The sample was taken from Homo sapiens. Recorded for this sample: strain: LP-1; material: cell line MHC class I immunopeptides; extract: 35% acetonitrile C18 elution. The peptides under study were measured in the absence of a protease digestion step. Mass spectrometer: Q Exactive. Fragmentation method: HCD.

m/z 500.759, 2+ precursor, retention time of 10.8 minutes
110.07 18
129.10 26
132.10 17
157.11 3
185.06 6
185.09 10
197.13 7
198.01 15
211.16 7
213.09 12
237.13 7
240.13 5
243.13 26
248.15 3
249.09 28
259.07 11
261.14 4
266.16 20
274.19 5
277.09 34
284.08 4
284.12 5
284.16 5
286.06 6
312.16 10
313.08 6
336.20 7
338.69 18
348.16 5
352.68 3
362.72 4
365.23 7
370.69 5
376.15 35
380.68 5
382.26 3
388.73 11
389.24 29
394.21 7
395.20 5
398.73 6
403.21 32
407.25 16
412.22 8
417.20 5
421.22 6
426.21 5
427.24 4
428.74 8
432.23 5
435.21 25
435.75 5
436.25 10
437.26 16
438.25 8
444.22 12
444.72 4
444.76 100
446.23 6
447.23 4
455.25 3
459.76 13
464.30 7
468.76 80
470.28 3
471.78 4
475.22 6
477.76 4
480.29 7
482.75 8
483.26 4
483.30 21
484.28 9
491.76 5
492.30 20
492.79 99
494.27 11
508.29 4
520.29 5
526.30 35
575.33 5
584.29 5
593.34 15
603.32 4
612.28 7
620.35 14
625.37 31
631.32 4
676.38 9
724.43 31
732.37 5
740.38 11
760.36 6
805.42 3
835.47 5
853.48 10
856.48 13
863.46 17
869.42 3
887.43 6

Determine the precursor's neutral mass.
Result 999.503 Da; calc: (m/z − 1.00728) × 2.

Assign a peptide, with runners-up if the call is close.
M[+15.9949]EVVHKEL [very high, 99%]

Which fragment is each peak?
132.10: y1 | 261.14: y2 | 389.24: y3 | 526.30: y4 | 625.37: y5 | 724.43: y6 | 362.72: y6++ | 853.48: y7 | 427.24: y7++ | 277.09: b2 | 376.15: b3 | 475.22: b4 | 612.28: b5 | 740.38: b6 | 370.69: b6++ | 869.42: b7 | 435.21: b7++ | 243.13: y2-H2O | 508.29: y4-H2O | 835.47: y7-H2O | 213.09: b2-CH4SO | 259.07: b2-H2O | 312.16: b3-CH4SO | 676.38: b6-CH4SO | 805.42: b7-CH4SO | 426.21: b7-H2O++ | 249.09: a2 | 348.16: a3 | 447.23: a4 | 584.29: a5 | 468.76: p-CH4SO++ | 491.76: p-H2O++ | 336.20: internal VVH | 365.23: internal VHK | 395.20: internal HKE | 464.30: internal VVHK | 494.27: internal VHKE | 110.07: immonium H

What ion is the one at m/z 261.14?
Peak at m/z 261.14, assigned y2: the last 2 residues (EL), charge 1+.

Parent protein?
Protein downstream neighbor of Son (DONSON, Q9NYP3), residues 521 to 528.

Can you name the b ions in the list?
b2, b3, b4, b5, b6 and b7.

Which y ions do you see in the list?
y1, y2, y3, y4, y5, y6 and y7.